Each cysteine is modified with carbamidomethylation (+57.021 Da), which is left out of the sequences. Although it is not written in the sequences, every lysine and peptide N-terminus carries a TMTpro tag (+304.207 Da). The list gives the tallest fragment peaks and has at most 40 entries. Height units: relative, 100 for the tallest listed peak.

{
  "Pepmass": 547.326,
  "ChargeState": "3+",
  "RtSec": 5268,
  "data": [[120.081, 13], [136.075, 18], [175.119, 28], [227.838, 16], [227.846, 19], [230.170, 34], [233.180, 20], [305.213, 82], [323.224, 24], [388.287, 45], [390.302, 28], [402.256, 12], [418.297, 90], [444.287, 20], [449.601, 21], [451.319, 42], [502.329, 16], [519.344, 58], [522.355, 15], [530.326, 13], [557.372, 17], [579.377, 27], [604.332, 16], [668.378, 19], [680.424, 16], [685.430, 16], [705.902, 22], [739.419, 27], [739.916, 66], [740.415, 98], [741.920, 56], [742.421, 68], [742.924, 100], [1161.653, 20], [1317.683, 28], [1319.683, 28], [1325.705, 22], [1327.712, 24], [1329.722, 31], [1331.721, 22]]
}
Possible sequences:
1. RLQEETGAK: 0.90
Explained intensity: 18% | Bonds covered: 4 of 8 | Precursor neutral mass: 1638.956 Da
Annotation:
mz,ion
305.213,cleaved tag
451.319,y1
522.355,y2
557.372,b2-NH3
579.377,y3
680.424,y4
685.430,b3-NH3
1161.653,y8-H2O

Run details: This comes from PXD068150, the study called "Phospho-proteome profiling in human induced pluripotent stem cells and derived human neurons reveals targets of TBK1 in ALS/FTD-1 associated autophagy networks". Organism: Homo sapiens. The sample: method: TMTpro 18-plex, Orbitrap HCD MS2. Proteins were proteolysed with trypsin. Precursor fragmentation: HCD.